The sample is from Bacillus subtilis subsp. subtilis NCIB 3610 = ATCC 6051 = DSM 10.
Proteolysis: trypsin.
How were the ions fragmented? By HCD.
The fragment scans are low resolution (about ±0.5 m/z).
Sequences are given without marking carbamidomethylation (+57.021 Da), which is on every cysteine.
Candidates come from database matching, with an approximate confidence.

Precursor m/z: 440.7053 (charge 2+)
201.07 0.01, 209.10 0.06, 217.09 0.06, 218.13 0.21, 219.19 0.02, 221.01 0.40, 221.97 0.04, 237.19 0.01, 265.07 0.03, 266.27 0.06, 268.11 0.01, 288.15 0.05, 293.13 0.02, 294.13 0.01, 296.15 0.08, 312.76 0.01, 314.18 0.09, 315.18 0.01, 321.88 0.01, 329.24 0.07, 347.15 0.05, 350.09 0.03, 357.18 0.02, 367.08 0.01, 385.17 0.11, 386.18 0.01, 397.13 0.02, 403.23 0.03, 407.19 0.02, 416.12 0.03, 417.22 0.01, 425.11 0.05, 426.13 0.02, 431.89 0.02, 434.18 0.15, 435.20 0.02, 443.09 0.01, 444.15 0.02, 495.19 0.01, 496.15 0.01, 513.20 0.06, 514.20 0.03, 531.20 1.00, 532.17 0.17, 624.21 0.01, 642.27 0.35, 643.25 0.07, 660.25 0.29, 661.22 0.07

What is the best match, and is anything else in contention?
#1 GYEPSEAK - 99%

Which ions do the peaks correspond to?
m/z 531.20: y_5
m/z 221.01: b_2
m/z 642.27: y_6-H2O
m/z 660.25: y_6
m/z 218.13: y_2
m/z 532.17: y_5 M+1
m/z 434.18: y_4
m/z 661.22: y_6 M+1
m/z 329.24: y_3-H2O
m/z 513.20: y_5-H2O
m/z 347.15: y_3
m/z 350.09: b_3
m/z 416.12: y_4-H2O
m/z 435.20: y_4 M+1

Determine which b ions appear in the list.
b2 and b3.